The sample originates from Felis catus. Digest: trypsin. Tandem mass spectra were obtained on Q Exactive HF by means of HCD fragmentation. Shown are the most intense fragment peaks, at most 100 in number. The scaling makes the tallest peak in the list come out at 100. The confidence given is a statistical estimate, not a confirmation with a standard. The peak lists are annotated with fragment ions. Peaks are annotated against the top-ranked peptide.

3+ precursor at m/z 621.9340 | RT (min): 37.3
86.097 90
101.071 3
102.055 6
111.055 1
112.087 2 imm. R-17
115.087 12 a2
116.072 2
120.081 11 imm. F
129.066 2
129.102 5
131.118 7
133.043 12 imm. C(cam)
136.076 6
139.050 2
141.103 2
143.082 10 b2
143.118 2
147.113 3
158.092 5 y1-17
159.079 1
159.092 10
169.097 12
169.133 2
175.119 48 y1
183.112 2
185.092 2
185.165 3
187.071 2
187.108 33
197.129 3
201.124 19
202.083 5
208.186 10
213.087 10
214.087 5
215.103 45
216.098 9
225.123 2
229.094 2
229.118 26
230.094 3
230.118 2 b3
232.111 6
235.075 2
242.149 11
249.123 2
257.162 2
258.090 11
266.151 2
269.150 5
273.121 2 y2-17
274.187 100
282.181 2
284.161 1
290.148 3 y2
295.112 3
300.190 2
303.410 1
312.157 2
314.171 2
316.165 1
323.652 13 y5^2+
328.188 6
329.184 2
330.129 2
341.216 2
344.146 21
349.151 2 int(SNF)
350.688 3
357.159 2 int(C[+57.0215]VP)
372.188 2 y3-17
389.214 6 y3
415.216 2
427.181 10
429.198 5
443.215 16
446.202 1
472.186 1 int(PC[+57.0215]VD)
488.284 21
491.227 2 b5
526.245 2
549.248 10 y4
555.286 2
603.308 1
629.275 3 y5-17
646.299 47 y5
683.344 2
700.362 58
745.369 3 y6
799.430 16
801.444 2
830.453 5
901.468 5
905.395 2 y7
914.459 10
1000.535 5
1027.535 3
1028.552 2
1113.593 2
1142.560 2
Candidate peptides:
1) AASNFFM[+15.9949]SSC[+57.0215]VPC[+57.0215]VDR, probability 0.99
PTMs: oxidation on M7, carbamidomethylation on C10 and carbamidomethylation on C13; Elemental formula: C77H118N22O26S3; Calculated monoisotopic mass: 1862.7750 Da; Share of listed intensity explained: 22%; Cleavages seen: 10 of 15; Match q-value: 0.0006; Protein: Serotransferrin (TF, A0ABI7XZV6); Position in protein: 168-183; Species: Felis catus; Order not shown by the fragments: N4-F5, F6-S9
Probable second peptide in the scan: VDIDVPDVDVR (2+, m/z 621.32): 215.103 -> b2; 274.187 -> y2; 328.188 -> b3; 443.215 -> b4; 488.284 -> y4; 603.308 -> y5; 700.362 -> y6; 799.430 -> y7; 914.459 -> y8